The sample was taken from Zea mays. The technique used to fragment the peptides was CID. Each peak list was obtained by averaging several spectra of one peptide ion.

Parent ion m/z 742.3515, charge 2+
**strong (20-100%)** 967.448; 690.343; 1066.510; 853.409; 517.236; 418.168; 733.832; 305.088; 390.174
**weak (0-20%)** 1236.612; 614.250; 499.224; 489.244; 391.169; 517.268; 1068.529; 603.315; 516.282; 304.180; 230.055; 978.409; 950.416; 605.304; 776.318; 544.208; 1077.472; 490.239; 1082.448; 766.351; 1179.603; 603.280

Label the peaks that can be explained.
b2-H2O+ = 230.06; b3+ = 305.09; a4+ = 390.17; b4+ = 418.17; a5+ = 489.24; a5+ iso1 = 490.24; b5-H2O+ = 499.22; y4+ = 516.28; b5+ = 517.24; y5+ = 603.32; b6-NH3+ = 614.25; y6+ = 690.34; precursor-NH3++ = 733.83; b7-H2O+ = 776.32; y7+ = 853.41; y8+ = 967.45; y9+ = 1066.51; b10+ = 1082.45; y10+ = 1179.60; y11+ = 1236.61

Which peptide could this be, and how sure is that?
SC(+57.02)GLVNYSSNVQR
Confidence: 0.99